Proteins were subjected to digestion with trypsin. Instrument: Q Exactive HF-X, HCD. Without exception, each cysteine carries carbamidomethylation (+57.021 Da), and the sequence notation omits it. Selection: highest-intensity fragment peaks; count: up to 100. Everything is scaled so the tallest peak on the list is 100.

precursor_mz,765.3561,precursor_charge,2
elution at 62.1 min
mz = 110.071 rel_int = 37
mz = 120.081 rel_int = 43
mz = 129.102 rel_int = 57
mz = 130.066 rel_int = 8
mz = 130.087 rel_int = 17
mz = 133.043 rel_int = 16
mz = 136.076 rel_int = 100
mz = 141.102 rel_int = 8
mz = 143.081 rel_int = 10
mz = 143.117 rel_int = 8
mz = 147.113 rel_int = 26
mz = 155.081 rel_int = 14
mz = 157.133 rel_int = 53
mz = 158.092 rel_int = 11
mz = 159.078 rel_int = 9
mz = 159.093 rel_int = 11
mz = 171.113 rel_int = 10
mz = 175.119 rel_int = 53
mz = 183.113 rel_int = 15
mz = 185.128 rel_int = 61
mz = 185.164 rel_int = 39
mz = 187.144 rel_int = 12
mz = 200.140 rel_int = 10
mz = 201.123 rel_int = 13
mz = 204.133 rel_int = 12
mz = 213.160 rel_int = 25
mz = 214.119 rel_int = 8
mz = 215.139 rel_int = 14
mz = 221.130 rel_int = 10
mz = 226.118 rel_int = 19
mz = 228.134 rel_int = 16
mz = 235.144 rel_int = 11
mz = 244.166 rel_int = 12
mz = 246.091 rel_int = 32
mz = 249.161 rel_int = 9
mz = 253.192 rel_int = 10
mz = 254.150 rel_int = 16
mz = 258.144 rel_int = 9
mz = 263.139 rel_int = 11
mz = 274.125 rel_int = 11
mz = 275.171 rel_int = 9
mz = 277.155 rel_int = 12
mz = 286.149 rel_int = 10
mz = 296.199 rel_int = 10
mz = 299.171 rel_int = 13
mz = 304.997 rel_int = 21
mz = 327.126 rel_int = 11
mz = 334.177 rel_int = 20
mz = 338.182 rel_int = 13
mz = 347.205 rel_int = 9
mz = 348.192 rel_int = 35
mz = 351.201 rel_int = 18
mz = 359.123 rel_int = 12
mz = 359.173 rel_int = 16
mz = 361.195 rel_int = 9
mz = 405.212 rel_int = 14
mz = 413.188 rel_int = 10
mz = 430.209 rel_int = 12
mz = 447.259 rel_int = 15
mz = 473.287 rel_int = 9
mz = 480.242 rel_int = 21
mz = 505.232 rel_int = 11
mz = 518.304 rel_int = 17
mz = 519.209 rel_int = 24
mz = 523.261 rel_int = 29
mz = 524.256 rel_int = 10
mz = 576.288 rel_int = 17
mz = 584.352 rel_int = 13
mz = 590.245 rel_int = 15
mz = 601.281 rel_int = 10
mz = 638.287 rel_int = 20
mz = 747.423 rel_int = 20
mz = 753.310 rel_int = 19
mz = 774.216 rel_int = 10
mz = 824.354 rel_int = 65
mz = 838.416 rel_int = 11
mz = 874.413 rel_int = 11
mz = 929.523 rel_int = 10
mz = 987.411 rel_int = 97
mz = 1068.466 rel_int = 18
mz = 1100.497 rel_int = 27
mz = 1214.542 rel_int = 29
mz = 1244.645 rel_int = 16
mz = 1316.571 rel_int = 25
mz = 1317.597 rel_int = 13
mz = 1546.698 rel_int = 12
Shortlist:
* AIMNLYADDNAYR (confidence 0.99)
Mods: none
Chemical formula: C66H100N18O22S
Theoretical neutral mass: 1528.6980 Da
Bond coverage: 10 of 12
Neutral mass: 1528.698 Da
Order not shown by the fragments: A1-I2, N10-A11
Annotation: 136.076 is immonium Y; 157.133 is a(2); 158.092 is y(1)-NH3; 175.119 is y(1); 185.128 is b(2); 338.182 is y(2); 348.192 is LYA internal; 359.173 is IMN internal; 413.188 is b(4)-NH3; 430.209 is b(4); 523.261 is y(4); 638.287 is y(5); 753.310 is y(6); 824.354 is y(7); 874.413 is b(8)-H2O; 987.411 is y(8); 1100.497 is y(9); 1214.542 is y(10)